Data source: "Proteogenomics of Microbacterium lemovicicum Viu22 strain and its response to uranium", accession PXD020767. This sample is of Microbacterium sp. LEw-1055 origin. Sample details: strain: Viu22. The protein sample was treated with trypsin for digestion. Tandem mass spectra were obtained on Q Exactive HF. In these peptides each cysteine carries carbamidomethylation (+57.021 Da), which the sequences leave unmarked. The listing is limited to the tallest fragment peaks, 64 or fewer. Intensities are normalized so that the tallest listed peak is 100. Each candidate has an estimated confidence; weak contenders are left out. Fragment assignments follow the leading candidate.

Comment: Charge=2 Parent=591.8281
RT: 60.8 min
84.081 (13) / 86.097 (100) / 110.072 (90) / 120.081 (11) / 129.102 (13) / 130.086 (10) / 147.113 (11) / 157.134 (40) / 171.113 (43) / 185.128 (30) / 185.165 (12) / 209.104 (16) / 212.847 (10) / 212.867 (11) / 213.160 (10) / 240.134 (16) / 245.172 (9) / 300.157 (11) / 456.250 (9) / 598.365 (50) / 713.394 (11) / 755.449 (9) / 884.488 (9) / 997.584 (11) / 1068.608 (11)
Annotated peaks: 598.37 y6, 713.39 y7 +D, 185.13 b2 +AL, 300.16 b3 +D, 157.13 a2, 171.11 int. AV, 86.10 imm. L/I
Likeliest peptide: ALDAVDPIAAAR (good, 90%)
Error: +1.0 ppm
Share of listed intensity explained: 50%
Backbone bonds with an ion: 4 of 11
Observed mass: 1181.642 Da
Residues whose order the peaks leave open: A1-L2, A4-V5, P7-R12